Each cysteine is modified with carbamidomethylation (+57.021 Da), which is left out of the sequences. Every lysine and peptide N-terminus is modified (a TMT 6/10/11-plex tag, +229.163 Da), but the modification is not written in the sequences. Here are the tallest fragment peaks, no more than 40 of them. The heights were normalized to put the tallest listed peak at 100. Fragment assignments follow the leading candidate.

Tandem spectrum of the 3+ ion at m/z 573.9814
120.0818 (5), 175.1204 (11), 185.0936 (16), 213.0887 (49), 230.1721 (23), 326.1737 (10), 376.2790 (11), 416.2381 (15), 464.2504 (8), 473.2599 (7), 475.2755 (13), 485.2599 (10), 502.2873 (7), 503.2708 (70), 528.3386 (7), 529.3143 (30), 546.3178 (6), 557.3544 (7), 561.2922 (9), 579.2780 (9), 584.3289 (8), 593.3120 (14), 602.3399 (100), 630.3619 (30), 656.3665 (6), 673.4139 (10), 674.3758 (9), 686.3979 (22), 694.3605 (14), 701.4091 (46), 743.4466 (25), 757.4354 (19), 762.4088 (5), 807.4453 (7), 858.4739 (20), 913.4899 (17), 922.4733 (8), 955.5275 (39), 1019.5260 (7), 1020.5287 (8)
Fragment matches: {"175.12": "y1 +R", "593.31": "y5", "694.36": "y6 +T", "807.45": "y7 +L", "922.47": "y8 +D", "1019.53": "y9 +P", "416.24": "b2 +GE", "503.27": "b3 +S", "602.34": "b4 +V", "701.41": "b5 +V", "913.49": "b7 +PD", "529.31": "y5-CH4SO", "630.36": "y6-CH4SO", "743.45": "y7-CH4SO", "858.47": "y8-CH4SO", "955.53": "y9-CH4SO", "485.26": "b3-H2O", "584.33": "b4-H2O", "475.28": "a3", "673.41": "a5", "185.09": "internal PD-CO", "213.09": "internal PD", "326.17": "internal PDL", "230.17": "cleaved tag", "1020.53": "y9 iso1"}
Call: GESVVPDLTGLTM[+15.9949]R (confidence 99%)
Elemental formula: C70[13C]4H127N18[15N]O25S
Calculated monoisotopic mass: 1718.9076 Da
Share of listed intensity explained: 81%
Bonds covered: 9 of 13
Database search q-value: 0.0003
Source protein: Peptidoglycan glycosyltransferase (Dhaf_2771, B8FX76)
Species: Desulfitobacterium hafniense
Order not shown by the fragments: G1-E2, G10-M13

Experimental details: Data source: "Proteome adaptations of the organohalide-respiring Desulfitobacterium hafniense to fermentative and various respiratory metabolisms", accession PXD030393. The sample is from Desulfitobacterium hafniense DCB-2. Recorded for this sample: strain: DCB-2; material: cells; extract: OFF-Gel peptide fraction; fraction: 01. Protease: trypsin. Fragmentation: HCD; instrument: Orbitrap Fusion Lumos.